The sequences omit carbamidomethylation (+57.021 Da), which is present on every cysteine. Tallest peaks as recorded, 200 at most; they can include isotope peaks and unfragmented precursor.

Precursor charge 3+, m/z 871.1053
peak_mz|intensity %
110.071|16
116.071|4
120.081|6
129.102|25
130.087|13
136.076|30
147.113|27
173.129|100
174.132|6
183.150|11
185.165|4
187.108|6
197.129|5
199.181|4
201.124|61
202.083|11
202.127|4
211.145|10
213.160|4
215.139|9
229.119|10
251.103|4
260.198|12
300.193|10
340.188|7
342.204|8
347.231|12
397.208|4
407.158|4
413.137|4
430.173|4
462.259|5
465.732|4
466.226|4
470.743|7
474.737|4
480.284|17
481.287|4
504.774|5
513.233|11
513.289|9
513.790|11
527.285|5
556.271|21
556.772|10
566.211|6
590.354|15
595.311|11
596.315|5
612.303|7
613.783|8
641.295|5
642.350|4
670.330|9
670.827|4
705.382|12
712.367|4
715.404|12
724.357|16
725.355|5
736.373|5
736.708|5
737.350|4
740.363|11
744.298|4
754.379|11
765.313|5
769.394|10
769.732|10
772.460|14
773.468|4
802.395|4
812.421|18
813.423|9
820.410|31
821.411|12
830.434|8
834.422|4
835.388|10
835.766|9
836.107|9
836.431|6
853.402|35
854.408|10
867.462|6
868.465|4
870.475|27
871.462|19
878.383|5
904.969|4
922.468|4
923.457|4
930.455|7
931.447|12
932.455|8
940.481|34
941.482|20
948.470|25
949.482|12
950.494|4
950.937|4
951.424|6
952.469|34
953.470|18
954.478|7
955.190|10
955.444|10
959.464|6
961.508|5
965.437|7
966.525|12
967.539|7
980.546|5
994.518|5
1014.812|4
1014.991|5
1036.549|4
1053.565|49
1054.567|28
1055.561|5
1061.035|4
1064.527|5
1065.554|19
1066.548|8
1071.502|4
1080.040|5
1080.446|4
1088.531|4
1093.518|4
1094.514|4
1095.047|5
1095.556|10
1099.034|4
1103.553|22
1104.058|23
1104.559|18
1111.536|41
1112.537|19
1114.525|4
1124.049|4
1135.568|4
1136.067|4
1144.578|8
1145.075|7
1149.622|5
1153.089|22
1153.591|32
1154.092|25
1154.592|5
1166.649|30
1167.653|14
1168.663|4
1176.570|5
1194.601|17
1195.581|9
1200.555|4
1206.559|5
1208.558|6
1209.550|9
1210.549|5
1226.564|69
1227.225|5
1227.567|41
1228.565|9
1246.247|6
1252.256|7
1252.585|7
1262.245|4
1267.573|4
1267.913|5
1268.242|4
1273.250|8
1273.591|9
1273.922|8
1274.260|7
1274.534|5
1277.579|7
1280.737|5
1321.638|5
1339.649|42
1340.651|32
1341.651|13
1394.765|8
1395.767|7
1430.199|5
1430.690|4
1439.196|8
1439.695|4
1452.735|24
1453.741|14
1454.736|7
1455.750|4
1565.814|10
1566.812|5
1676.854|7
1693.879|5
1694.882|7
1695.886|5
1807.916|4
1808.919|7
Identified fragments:
- y10, 1226.564
- y11, 1339.649
- y9, 1111.536
- y10 isotope, 1227.567
- y11 isotope, 1340.651
- y7, 820.410
- imm Y, 136.076
- y1, 147.113
- y8, 948.470
- y1-H2O, 129.102
- y12, 1452.735
- y9²⁺, 556.271
- y9 isotope, 1112.537
- y5, 590.354
- y12 isotope, 1453.741
- y11 2nd isotope, 1341.651
- y1-NH3, 130.087
- y3, 347.231
- y7 isotope, 821.411
- y6, 705.382
- y8 isotope, 949.482
- y2, 260.198
- y8-NH3, 931.447
- internal-IVS, 300.193
- y9²⁺ isotope, 556.772
- y13, 1565.814
- y11²⁺, 670.330
- y10 2nd isotope, 1228.565
- a2, 215.139
- y10²⁺, 613.783
- b3, 342.204
- y8-NH3 isotope, 932.455
- y14 isotope, 1694.882
- y15 isotope, 1808.919
- y8-H2O, 930.455
- y12 2nd isotope, 1454.736
- y14-NH3, 1676.854
- y10-H2O, 1208.558
- y11-H2O, 1321.638
- y13 isotope, 1566.812
- y14, 1693.879
- y4, 462.259
- y14 2nd isotope, 1695.886
- internal-DYQ, 407.158
- y7-H2O, 802.395
- y8²⁺, 474.737
- y8-H2O²⁺, 465.732
- y8 2nd isotope, 950.494
- y11²⁺ isotope, 670.827
- y12 3rd isotope, 1455.750
- y9-NH3, 1094.514
- y15, 1807.916
- y8-NH3²⁺, 466.226
- y9-H2O, 1093.518
Candidates, best first:
  (ac)-SIVSDM(ox)LNQLLLDYQDDKDSIK [high]
PTMs: acetylation on the N-terminus and oxidation on M6
Error: +7.9 ppm
Share of listed intensity explained: 34%
Bond coverage: 16 of 21
Order taken from the database: S1-V3, S4-L7

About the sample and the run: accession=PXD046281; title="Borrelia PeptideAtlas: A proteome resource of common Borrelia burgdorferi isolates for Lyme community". Sample organism: Borreliella burgdorferi. Sample details: run type: fraction series; strain: B31-5A4; extract: total proteome, high pH reversed-phase fractionation; fraction: fraction 2.